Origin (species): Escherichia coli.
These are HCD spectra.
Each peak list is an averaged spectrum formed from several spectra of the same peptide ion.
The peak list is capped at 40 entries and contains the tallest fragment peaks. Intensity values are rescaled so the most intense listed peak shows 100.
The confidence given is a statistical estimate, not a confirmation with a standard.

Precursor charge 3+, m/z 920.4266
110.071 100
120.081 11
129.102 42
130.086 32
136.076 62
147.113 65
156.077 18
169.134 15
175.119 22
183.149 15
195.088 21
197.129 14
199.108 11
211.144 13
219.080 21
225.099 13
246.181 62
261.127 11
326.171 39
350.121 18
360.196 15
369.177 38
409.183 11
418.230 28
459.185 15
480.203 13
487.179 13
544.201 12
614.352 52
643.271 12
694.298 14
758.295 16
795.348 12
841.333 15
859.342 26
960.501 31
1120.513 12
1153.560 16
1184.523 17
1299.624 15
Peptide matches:
1. M(ox)AMHGVDTPIDYLN(deam)SHGTSTPVGDVK [0.60]
2. MAM(ox)HGVDTPIDYLN(deam)SHGTSTPVGDVK [0.35]
Protein match: 3-oxoacyl-[acyl-carrier-protein] synthase 1 (fabB, P0A953); Location: 283-308; Species: Escherichia coli
Fragment annotation, taking the likeliest candidate:
110.071 100 imm. H
120.081 11 ?
129.102 42 y1-H2O
130.086 32 y1-NH3
136.076 62 imm. Y
147.113 65 y1
156.077 18 ?
169.134 15 internal-PV-CO
175.119 22 ?
183.149 15 internal-PI-CO
195.088 21 internal-HG
197.129 14 internal-PV
199.108 11 internal-TP
211.144 13 internal-PI
219.080 21 b2
225.099 13 internal-SH
246.181 62 y2
261.127 11 ?
326.171 39 internal-PID
350.121 18 b3
360.196 15 ?
369.177 38 internal-PVGD
409.183 11 internal-HGVD
418.230 28 y4
459.185 15 a4
480.203 13 b5-CH4SO
487.179 13 b4
544.201 12 b5
614.352 52 y6
643.271 12 b6
694.298 14 b7-CH4SO
758.295 16 b7
795.348 12 b8-CH4SO
841.333 15 b8-H2O
859.342 26 b8
960.501 31 y10
1120.513 12 b11-CH4SO
1153.560 16 ?
1184.523 17 ?
1299.624 15 y13